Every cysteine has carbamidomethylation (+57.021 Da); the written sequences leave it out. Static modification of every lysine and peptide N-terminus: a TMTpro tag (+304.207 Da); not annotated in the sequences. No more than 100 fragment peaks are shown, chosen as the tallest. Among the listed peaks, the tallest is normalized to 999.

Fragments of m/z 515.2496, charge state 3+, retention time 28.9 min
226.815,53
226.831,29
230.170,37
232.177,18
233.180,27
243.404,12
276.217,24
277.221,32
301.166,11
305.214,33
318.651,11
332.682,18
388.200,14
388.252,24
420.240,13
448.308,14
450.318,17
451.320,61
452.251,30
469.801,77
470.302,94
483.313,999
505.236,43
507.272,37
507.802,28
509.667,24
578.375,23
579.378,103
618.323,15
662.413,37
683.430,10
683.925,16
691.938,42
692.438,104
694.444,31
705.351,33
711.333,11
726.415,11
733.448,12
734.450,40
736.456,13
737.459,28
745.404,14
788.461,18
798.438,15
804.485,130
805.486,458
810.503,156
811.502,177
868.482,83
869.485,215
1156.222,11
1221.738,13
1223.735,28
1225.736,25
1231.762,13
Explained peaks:
  505.236 y5+
  618.323 y6+ +L
  705.351 y7+ +S
  420.240 b1+ +D
  507.272 b2+ +S
  711.333 b4+ +M[Oxidation]G
  305.214 cleaved tag
Potential peptides:
- DSM[Oxidation]GQSLSGGER: 90%
Modifications: oxidation on M3
Matched intensity: 5%
Bonds covered: 6 of 11
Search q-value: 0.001
Stretches of unproven order: M3-G4, S8-R12

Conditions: The peptides come from proteins digested with trypsin. The measurements were made on Orbitrap Fusion Lumos.